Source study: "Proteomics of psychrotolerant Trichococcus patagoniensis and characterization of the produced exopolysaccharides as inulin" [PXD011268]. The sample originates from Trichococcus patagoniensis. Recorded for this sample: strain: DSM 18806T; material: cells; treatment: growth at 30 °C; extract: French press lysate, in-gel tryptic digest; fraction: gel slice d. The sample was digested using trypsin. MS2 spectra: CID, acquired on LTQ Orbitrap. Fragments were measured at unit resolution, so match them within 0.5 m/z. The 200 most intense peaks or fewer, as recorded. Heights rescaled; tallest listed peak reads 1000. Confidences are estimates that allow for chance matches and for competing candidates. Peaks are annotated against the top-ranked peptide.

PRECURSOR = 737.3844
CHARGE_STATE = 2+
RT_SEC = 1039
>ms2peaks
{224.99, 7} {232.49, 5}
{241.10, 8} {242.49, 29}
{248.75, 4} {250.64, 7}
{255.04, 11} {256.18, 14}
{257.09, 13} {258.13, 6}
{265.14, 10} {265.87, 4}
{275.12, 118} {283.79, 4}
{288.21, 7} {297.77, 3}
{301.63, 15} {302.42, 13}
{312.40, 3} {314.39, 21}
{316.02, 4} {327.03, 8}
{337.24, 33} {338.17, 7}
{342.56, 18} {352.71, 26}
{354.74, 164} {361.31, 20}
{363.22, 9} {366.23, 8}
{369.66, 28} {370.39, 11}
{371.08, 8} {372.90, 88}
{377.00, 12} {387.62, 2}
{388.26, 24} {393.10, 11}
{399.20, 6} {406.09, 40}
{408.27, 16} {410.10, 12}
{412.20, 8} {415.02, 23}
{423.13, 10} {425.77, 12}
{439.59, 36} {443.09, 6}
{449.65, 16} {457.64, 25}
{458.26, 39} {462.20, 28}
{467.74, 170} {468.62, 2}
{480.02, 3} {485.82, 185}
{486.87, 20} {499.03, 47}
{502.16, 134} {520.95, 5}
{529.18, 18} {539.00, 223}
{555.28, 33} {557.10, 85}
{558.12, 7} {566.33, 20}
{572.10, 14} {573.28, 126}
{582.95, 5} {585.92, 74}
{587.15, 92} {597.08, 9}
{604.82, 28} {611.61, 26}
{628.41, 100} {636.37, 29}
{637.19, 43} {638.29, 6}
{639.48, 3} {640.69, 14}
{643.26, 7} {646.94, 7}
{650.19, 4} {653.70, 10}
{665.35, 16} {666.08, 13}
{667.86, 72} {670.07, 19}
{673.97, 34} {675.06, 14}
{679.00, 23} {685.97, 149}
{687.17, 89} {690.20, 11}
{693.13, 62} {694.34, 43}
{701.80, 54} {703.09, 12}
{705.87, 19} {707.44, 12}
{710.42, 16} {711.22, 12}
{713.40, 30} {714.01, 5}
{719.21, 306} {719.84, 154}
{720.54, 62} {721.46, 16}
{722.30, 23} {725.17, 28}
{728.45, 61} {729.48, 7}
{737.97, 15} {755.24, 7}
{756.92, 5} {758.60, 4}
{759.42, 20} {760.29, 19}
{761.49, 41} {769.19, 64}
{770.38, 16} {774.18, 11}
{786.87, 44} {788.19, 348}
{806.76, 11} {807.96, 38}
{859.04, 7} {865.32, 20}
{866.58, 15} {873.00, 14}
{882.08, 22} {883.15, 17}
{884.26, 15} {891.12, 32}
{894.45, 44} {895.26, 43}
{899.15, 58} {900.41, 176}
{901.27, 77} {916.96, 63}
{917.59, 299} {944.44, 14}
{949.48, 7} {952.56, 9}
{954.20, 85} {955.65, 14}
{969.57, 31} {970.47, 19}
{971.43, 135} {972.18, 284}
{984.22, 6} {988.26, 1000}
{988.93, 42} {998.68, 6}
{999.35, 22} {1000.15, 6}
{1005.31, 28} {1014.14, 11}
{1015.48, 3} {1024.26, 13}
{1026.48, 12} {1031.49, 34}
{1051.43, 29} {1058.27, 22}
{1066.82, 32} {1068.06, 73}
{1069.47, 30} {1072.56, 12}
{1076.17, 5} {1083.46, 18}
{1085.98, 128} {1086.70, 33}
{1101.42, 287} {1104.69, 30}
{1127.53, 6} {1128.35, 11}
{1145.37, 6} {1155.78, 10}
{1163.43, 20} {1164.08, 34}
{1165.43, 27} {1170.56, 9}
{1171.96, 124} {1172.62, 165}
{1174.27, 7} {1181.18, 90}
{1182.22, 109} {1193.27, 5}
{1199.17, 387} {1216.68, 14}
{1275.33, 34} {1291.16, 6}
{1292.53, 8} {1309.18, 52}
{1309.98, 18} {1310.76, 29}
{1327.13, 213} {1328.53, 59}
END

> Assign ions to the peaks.
- 275.12: y2
- 372.90: b4
- 388.26: y3
- 485.82: b5 or y9-H2O 2+
- 502.16: y4
- 539.00: b6-H2O
- 557.10: b6
- 558.12: b6 13C
- 573.28: y5
- 587.15: y11 2+
- 685.97: b7
- 769.19: b8-H2O
- 770.38: b8-H2O 13C
- 788.19: y7
- 954.20: b10-H2O
- 971.43: y9-NH3
- 972.18: b10
- 988.26: y9
- 1101.42: y10
- 1172.62: y11
- 1199.17: b12

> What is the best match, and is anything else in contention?
EATAIAETNANIQK - very strong, 99%